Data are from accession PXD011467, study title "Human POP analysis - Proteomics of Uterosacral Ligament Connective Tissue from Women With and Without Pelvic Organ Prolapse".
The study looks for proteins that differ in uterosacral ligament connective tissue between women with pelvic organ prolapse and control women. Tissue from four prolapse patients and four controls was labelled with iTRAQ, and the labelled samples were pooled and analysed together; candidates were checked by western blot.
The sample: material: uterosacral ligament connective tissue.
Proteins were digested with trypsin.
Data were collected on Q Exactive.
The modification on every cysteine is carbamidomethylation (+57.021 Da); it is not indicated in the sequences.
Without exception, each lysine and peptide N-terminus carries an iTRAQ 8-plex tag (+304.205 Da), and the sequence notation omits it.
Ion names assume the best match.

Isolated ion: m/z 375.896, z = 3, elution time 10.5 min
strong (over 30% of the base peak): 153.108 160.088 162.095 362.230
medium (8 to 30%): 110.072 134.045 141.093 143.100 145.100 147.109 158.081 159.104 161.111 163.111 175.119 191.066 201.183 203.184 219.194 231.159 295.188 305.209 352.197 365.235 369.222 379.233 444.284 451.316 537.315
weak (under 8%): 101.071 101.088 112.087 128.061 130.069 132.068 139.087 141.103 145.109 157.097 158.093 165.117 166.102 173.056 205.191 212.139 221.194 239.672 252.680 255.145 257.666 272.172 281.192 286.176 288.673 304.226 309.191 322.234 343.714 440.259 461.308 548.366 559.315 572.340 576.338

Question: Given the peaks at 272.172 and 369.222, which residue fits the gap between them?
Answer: Measured gap 97.050 versus residue mass 97.053: a match to proline (P).

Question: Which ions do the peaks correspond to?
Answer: 101.071 = immonium Q; 112.087 = immonium R-NH3; 158.093 = y1-NH3; 175.119 = y1; 231.159 = b1++; 255.145 = y2-NH3; 272.172 = y2; 295.188 = b2++; 305.209 = whole tag; 343.714 = b3++; 352.197 = y3-NH3; 369.222 = y3; 379.233 = b4++; 440.259 = y4; 461.308 = b1; 537.315 = y5; 572.340 = b2-NH3

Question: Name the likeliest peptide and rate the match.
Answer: RQPAPPR (prob. 0.99)